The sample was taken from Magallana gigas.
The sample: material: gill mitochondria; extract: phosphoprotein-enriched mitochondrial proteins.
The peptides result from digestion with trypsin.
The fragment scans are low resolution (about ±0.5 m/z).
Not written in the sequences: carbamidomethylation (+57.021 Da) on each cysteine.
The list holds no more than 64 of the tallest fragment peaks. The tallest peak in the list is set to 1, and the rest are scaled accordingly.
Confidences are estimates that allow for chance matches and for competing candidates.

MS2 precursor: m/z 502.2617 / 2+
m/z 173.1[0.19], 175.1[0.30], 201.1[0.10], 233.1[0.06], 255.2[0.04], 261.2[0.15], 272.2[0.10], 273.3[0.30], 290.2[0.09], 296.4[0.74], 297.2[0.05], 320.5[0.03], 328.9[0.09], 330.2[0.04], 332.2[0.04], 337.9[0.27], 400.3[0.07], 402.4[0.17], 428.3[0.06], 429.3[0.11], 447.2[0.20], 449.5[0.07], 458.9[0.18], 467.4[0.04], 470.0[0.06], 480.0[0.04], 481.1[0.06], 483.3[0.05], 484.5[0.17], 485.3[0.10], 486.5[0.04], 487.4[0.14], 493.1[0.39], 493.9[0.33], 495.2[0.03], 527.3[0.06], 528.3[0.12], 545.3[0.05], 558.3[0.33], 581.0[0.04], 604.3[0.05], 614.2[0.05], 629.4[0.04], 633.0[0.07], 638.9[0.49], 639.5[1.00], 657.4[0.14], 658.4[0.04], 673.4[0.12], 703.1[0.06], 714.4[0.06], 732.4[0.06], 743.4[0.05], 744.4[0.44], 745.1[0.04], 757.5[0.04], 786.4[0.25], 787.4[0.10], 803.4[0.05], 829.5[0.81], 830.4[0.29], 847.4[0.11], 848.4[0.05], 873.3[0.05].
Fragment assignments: 175.1 is y1, 290.2 is y2, 545.3 is y4, 273.3 is y4++, 337.9 is y5++, 803.4 is y6, 402.4 is y6++, 458.9 is y7++, 201.1 is b2, 330.2 is b3, 558.3 is b5, 714.4 is b6, 829.5 is b7, 428.3 is y3-H2O, 429.3 is y3-NH3, 527.3 is y4-H2O, 528.3 is y4-NH3, 657.4 is y5-NH3, 786.4 is y6-NH3, 173.1 is a2, 493.1 is prec-H2O++, 658.4 is y5-NH3 isotope, 787.4 is y6-NH3 isotope, 830.4 is b7 isotope
Proposed peptide: SLEEVRDR
Reliability: confident
Theoretical neutral mass: 1002.5094 Da
Explained intensity: 45%
Bond coverage: 7 of 7
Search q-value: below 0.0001
Observed mass: 1002.509 Da